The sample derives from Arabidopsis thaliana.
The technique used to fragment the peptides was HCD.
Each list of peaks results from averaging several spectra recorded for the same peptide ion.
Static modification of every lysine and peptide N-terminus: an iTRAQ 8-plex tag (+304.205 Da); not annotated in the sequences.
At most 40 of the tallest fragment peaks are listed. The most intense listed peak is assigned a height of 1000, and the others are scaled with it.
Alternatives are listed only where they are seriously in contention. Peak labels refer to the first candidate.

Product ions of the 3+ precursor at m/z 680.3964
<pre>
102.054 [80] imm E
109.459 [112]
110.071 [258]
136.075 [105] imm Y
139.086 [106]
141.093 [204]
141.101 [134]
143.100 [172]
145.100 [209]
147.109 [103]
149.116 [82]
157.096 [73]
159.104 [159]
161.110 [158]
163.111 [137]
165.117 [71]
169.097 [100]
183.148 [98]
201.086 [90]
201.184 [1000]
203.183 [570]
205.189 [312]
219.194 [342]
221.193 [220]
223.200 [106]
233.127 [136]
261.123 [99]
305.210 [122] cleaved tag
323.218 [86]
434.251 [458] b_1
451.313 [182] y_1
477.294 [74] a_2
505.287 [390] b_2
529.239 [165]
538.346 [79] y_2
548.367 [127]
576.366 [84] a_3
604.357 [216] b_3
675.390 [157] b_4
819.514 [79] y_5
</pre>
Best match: EAVAPYERPALSK
Certainty: 99%
Close rivals: -
Explained intensity: 27%
Source protein: Monodehydroascorbate reductase 1, peroxisomal (MDAR1, Q9LFA3)
Protein's organism: Arabidopsis thaliana
Residues the ladder does not order: P5-R8, P9-L11